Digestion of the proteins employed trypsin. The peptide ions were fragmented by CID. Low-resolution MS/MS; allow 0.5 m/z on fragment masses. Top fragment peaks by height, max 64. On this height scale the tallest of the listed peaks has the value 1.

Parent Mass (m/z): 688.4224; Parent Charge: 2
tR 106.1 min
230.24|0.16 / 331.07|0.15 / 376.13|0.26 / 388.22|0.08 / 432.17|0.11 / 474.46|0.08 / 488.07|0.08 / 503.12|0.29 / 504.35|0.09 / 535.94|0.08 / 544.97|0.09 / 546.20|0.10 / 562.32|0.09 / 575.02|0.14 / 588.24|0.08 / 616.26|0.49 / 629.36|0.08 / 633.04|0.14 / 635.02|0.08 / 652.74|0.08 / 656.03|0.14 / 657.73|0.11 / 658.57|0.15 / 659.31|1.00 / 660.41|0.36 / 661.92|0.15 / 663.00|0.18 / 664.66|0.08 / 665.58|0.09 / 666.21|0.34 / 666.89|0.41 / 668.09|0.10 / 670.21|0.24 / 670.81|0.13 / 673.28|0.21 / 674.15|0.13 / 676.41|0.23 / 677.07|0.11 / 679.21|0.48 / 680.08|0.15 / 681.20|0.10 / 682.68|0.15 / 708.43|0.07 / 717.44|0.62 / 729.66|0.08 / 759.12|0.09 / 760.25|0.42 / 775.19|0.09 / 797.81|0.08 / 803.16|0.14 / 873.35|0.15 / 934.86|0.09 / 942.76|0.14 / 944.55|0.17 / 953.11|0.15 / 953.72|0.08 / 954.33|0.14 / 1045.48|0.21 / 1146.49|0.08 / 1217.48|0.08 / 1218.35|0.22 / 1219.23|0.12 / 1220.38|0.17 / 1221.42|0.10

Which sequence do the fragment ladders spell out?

The uncharged mass of the precursor at m/z 688.4224 (2+) is 1374.830 Da.

For the y series, read from the C-terminus and start from water plus a proton (19.018):
y1 376.13: +357.11 = K(+229.16)
y2 562.32: +186.19 = W
y3 659.31: +96.99 = P
y4 760.25: +100.94 = T
y5 873.35: +113.10 = L/I
y6 944.55: +71.20 = A
y7 1045.48: +100.93 = T
From the final y ion to the whole peptide (MH+): 330.36 = T with the terminal +229.16

Beginning at a proton (1.007), read the b ions from the N-terminus:
b1 331.07: +330.06 = T with the terminal +229.16
b2 432.17: +101.10 = T
b3 503.12: +70.95 = A
b4 616.26: +113.14 = L/I
b5 717.44: +101.18 = T
MH+ less water exceeds the last b ion by 640.39, corresponding to residues left unassigned

Result: [TMT6plex]-TTALTPWK[TMT6plex], 1374.828 Da (calculated). The steps do not tell L from I, so the letters chosen there are not shown by the ladders.

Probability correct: 99%
Fragment assignments: 376.13 [y1 +K[TMT6plex]]; 562.32 [y2 +W]; 659.31 [y3 +P]; 760.25 [y4 +T]; 873.35 [y5 +L]; 944.55 [y6 +A]; 1045.48 [y7 +T]; 331.07 [b1 +[TMT6plex]-T]; 432.17 [b2 +T]; 503.12 [b3 +A]; 616.26 [b4 +L]; 717.44 [b5 +T]; 588.24 [a4]; 679.21 [prec-H2O 2+]; 660.41 [y3 iso1]